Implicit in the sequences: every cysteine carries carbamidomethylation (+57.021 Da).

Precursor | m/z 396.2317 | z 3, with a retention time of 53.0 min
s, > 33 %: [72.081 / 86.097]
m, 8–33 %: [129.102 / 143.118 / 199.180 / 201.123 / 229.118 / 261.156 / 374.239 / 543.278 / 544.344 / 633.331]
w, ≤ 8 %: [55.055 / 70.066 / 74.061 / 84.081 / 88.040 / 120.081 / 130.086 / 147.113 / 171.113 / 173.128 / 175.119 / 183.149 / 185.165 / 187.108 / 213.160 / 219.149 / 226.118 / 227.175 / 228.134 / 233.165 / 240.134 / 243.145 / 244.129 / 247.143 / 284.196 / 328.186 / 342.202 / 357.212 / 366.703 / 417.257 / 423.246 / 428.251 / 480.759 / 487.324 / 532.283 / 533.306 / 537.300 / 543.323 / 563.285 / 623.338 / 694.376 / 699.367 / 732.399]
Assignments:
m/z 147.113: y1
m/z 74.061: y1 2+
m/z 417.257: y3
m/z 532.283: y4
m/z 633.331: y5
m/z 732.399: y6
m/z 366.703: y6 2+
m/z 423.246: y7 2+
m/z 480.759: y8 2+
m/z 537.300: y9 2+
m/z 227.175: b2
m/z 342.202: b3
m/z 129.102: y1-H2O
m/z 130.086: y1-NH3
m/z 199.180: a2
m/z 173.128: int. VT-CO
m/z 185.165: int. LV-CO
m/z 201.123: int. VT
m/z 213.160: int. LV
m/z 229.118: int. LD
m/z 328.186: int. DLV
m/z 72.081: Imm-V
m/z 84.081: Imm-K-NH3
m/z 86.097: Imm-L/I
m/z 88.040: Imm-D
Ranking:
  LLDLVTDNRK, probability 0.90
  LLDLVTDRNK, probability 0.05
The peaks leave doubt about the order of one residue pair.
Mods: none
Chemical formula: C51H91N15O17
Error: +1.3 ppm
Share of listed intensity explained: 72%
Bonds covered: 8 of 9
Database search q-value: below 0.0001
Source protein: Glycogen debranching enzyme (CNAG_04879, J9VS96)
Protein positions: 773-782
Organism: Cryptococcus neoformans
Residues the ladder does not order: N8-R9
Likely also present: KEGLDVGLINK/3 at m/z 395.90, with y2 261.156, y3 374.239, b4 428.251, y4 487.324, b5 543.278, y5 544.344, b7 699.367

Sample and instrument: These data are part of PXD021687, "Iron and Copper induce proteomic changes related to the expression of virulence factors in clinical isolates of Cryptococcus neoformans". Organism: Cryptococcus neoformans VNI. Experimental condition: strain: clinical isolate 2807 (VNI); material: cytoplasmic protein extract of yeast cells; medium: minimal medium. Proteolysis was carried out with trypsin. MS used: Q Exactive HF.